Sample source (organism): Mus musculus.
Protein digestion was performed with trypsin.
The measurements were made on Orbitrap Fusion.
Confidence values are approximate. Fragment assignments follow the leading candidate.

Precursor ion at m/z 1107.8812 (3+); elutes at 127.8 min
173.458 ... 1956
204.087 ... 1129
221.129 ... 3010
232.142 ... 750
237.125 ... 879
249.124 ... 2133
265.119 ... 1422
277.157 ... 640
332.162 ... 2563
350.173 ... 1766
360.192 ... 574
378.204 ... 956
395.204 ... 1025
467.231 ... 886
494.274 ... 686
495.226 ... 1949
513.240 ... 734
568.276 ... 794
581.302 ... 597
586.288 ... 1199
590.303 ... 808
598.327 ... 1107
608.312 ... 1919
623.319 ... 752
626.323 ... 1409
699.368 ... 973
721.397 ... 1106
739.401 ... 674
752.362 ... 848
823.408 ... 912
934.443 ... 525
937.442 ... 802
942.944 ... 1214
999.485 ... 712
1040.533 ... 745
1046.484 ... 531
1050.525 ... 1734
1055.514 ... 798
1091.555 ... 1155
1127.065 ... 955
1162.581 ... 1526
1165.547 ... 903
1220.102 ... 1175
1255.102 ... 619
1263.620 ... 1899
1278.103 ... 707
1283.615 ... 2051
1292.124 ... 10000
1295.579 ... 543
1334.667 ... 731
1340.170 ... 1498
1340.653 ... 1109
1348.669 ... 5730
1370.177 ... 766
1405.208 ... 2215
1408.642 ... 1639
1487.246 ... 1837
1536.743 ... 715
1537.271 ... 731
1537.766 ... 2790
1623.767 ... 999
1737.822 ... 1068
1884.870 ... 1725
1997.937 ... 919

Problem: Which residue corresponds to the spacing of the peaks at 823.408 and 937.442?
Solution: The residue matching the gap of 114.034 is asparagine (N), residue mass 114.043.

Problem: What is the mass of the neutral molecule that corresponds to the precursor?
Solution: 3320.622 Da, i.e. (m/z − 1.00728) × 3.

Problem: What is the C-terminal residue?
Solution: Arginine (R)

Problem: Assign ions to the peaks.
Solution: {"221.129": "a2", "232.142": "y2", "237.125": "TY-CO internal", "249.124": "b2", "265.119": "TY internal", "277.157": "YL internal", "332.162": "b3-H2O", "350.173": "b3", "360.192": "TYL-H2O internal", "378.204": "TYL internal", "395.204": "y3", "494.274": "y4", "495.226": "b4-H2O", "513.240": "b4", "598.327": "a5", "608.312": "b5-H2O", "623.319": "y5", "626.323": "b5", "721.397": "b6-H2O", "739.401": "b6", "752.362": "y6", "823.408": "y7", "934.443": "y16-NH3^2", "937.442": "y8", "942.944": "y16^2", "999.485": "y17^2", "1050.525": "y9", "1091.555": "y19^2", "1127.065": "y20^2", "1162.581": "y21^2", "1165.547": "y10", "1220.102": "y22^2", "1255.102": "y23-NH3^2", "1263.620": "y23^2", "1283.615": "y24-NH3^2", "1292.124": "y24^2", "1340.170": "y25-NH3^2", "1340.653": "y25-NH3^2+i", "1348.669": "y25^2", "1405.208": "y26^2", "1408.642": "y12", "1536.743": "y13", "1537.271": "y28^2", "1623.767": "y14", "1737.822": "y15", "1884.870": "y16", "1997.937": "y17"}

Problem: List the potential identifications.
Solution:
* TFTYLLGSDAAALLFNSKNEDLNAEEVYGR (confidence 99%)

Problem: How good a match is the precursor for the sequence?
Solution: The error is +0.5 ppm, given a calculated m/z of 1107.8806.